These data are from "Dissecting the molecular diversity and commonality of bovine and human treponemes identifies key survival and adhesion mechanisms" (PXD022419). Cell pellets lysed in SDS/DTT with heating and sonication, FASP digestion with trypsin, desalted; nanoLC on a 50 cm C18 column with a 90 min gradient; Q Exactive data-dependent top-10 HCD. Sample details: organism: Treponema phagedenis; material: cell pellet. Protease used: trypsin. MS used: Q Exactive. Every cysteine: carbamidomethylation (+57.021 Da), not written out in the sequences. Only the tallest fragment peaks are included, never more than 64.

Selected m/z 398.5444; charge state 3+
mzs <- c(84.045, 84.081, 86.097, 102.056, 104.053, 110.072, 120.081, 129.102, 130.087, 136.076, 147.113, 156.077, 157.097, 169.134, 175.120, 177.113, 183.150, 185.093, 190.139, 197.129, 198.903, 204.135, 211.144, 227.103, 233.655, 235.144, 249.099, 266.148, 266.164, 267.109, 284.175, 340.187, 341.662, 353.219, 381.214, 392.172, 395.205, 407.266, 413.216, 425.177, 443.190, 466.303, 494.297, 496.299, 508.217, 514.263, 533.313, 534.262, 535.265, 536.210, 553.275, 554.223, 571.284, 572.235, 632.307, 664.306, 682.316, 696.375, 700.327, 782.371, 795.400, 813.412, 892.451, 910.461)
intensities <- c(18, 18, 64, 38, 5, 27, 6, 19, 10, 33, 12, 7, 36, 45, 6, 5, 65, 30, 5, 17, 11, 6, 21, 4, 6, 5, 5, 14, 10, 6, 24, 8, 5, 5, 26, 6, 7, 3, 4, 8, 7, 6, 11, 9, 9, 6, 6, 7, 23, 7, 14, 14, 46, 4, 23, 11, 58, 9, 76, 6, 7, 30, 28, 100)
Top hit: SPVPIEGTEHK
Confidence in the match: 99%
Not ruled out: -
Mods: none
Elemental formula: C52H84N14O18
Mass error: +2.1 ppm
Share of listed intensity explained: 79%
Backbone bonds with an ion: 8 of 10
Protein match: NADPH-dependent glutamate synthase (sudA, A0A0B7GTF1)
Precursor neutral mass: 1192.611 Da
Residues the ladder does not order: S1-P2, V3-P4
Ions assigned:
* 84.045 = E-H2O immonium
* 84.081 = K-NH3 immonium
* 86.097 = L/I immonium
* 102.056 = E immonium
* 110.072 = H immonium
* 129.102 = y1-H2O
* 130.087 = y1-NH3
* 147.113 = y1
* 157.097 = a2
* 169.134 = int PV-CO
* 183.150 = int PI-CO
* 185.093 = b2
* 197.129 = int PV
* 211.144 = int PI
* 249.099 = int EH-H2O
* 266.148 = b3-H2O
* 267.109 = int EH
* 284.175 = y2
* 340.187 = int PIE
* 341.662 = y6-H2O++
* 353.219 = a4
* 381.214 = b4
* 395.205 = y3-H2O
* 407.266 = int PVPI
* 413.216 = y3
* 425.177 = int GTEH
* 466.303 = a5
* 494.297 = b5
* 514.263 = y4
* 553.275 = y5-H2O
* 571.284 = y5
* 682.316 = y6-H2O
* 700.327 = y6
* 795.400 = y7-H2O
* 813.412 = y7
* 892.451 = b9-H2O
* 910.461 = b9